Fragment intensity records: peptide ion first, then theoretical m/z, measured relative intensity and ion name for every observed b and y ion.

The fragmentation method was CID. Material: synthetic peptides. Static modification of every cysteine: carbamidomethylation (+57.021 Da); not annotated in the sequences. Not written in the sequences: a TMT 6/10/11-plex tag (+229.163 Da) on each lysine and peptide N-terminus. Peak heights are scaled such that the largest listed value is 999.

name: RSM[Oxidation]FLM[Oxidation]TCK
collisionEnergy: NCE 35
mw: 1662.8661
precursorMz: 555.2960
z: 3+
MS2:
376.276:999 = y1
440.749:999 = b5++
536.306:500 = y2
637.354:500 = y3

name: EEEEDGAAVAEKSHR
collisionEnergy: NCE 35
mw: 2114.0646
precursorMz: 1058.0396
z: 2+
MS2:
861.368:999 = b5
1254.712:919 = y10
756.468:200 = y4
956.547:190 = y6
627.859:140 = y10++
878.937:140 = y14++
989.426:130 = b7
970.984:120 = b14++
617.298:100 = b3
746.341:90 = b4
1359.611:90 = b11
885.510:70 = y5
1159.532:70 = b9
1940.960:70 = b14
858.938:60 = b12++
918.389:60 = b6
1126.653:60 = y8
488.255:50 = b2
749.894:50 = y12++
1060.463:50 = b8
1197.690:50 = y9
1369.739:50 = y11
1230.569:40 = b10
599.349:30 = y9++
902.454:30 = b13++
1498.781:30 = y12
1627.824:30 = y13
359.213:20 = b1
399.210:20 = y3
814.416:20 = y13++
1716.869:20 = b12
1756.866:20 = y14
528.312:10 = y7++
1803.901:10 = b13

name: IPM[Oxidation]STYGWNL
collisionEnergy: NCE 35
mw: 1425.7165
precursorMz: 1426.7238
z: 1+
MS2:
1084.477:999 = y9
1181.586:320 = b8
1295.629:270 = b9
938.485:140 = b6
775.422:120 = b5
995.507:90 = b7
674.374:30 = b4
840.389:30 = y7
587.342:20 = b3
652.309:20 = y5
753.357:10 = y6

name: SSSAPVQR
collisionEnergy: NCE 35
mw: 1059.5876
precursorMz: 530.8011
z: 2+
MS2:
562.303:999 = b4
758.425:649 = b6
886.483:579 = b7
499.299:430 = y4
175.119:340 = y1
491.266:270 = b3
744.400:230 = y7
317.202:190 = b1
372.704:190 = y7++
657.368:190 = y6
285.672:140 = y5++
404.234:110 = b2
570.336:100 = y5
659.356:100 = b5
303.178:70 = y2
402.246:40 = y3
329.188:10 = y6++

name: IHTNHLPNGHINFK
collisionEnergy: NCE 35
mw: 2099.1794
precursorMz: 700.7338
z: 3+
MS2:
578.825:999 = b8++
945.547:939 = b6
637.387:879 = y3
578.327:849 = y8++
675.865:490 = b10++
750.471:470 = y4
416.735:440 = b5++
832.463:430 = b5
1155.647:430 = y8
634.869:350 = y9++
1156.642:300 = b8
732.407:280 = b11++
376.276:250 = y1
473.277:240 = b6++
523.344:220 = y2
879.474:210 = y13++
789.429:150 = b12++
944.552:140 = y6
607.336:120 = b9++
444.269:100 = y5++
343.254:90 = b1
480.313:90 = b2
887.530:90 = y5
581.361:80 = b3
760.420:60 = y11++
862.963:60 = b13++
810.944:50 = y12++
521.803:40 = b7++
1058.594:40 = y7
529.801:30 = y7++
1213.664:30 = b9
348.206:20 = b4++
291.184:10 = b3++
375.739:10 = y4++

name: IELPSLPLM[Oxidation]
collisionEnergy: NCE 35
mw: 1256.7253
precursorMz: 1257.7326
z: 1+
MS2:
882.550:999 = b6
1092.687:699 = b8
585.381:440 = b3
673.359:430 = y6
769.466:310 = b5
472.297:190 = b2
979.603:140 = b7
786.443:120 = y7
376.190:50 = y3
682.434:40 = b4
915.486:30 = y8
489.274:10 = y4

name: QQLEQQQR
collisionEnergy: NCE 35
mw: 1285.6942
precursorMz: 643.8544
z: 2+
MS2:
728.414:999 = b4
559.295:829 = y4
929.480:539 = y7
599.371:529 = b3
486.287:390 = b2
856.473:380 = b5
984.531:330 = b6
1112.590:320 = b7
358.229:310 = b1
801.421:260 = y6
688.337:190 = y5
431.236:60 = y3
303.178:20 = y2
465.244:10 = y7++

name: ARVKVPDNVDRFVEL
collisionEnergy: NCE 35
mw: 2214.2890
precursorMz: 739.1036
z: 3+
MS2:
612.895:999 = b7++
776.964:745 = b10++
991.521:581 = y8
663.382:388 = y5
778.409:194 = y6
457.308:119 = b2
556.377:104 = b3
719.451:104 = b9++
669.917:89 = b8++
507.281:75 = y4
1012.703:75 = b5
1203.600:75 = y10
880.001:60 = y13++
555.382:30 = b6++
830.467:30 = y12++
877.478:30 = y7
978.083:30 = b13++
1042.604:30 = b14++
958.052:15 = y14++

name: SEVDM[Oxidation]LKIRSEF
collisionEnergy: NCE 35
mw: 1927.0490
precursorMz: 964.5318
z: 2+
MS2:
660.340:999 = b4
881.992:569 = b11++
1268.723:410 = y8
920.460:240 = b6
741.913:230 = y10++
634.865:180 = y8++
817.471:180 = b10++
773.955:150 = b9++
446.245:110 = b2
651.346:100 = y5
538.262:90 = y4
545.313:80 = b3
807.376:70 = b5
1008.604:70 = y6
1121.688:70 = y7
1277.718:60 = b7
1482.819:50 = y10
695.904:40 = b8++
1383.750:40 = y9
1390.802:40 = b8
317.202:20 = b1
639.362:20 = b7++
692.379:20 = y9++
806.434:20 = y11++
561.348:10 = y7++
1611.861:10 = y11

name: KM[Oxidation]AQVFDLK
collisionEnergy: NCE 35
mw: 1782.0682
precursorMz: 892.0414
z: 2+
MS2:
489.360:999 = y2
1294.723:509 = b7
850.524:180 = y5
587.428:160 = b1
376.276:150 = y1
647.865:110 = b7++
751.455:100 = y4
604.387:80 = y3
1049.619:70 = y7
1196.655:60 = y8
1032.628:50 = b5
1179.696:50 = b6
734.464:40 = b2
933.559:40 = b4
1407.807:40 = b8
704.407:30 = b8++
805.501:30 = b3
978.582:30 = y6

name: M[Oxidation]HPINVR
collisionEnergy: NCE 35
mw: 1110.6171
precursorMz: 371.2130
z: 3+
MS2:
299.687:999 = y5++
514.265:390 = b2
388.230:230 = y3
598.367:100 = y5
501.314:90 = y4
257.636:80 = b2++
362.704:80 = b4++
175.119:30 = y1
469.260:30 = b6++
306.162:20 = b3++
377.206:20 = b1
419.726:20 = b5++
274.187:10 = y2

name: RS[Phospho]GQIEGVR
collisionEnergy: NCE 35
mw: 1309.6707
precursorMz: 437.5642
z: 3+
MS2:
369.678:999 = b4++
573.336:779 = y5
460.251:659 = y4
426.221:649 = b5++
277.138:470 = b2++
568.787:460 = b8++
331.209:420 = y3
490.742:370 = b6++
519.253:370 = b7++
175.119:360 = y1
758.416:330 = y7
386.271:170 = b1
193.639:130 = b1++
379.711:130 = y7++
230.629:100 = y4++
701.394:90 = y6
274.187:80 = y2
351.201:80 = y6++
305.649:70 = b3++
553.270:70 = b2
287.171:60 = y5++
610.291:60 = b3
463.211:50 = y8++
925.414:10 = y8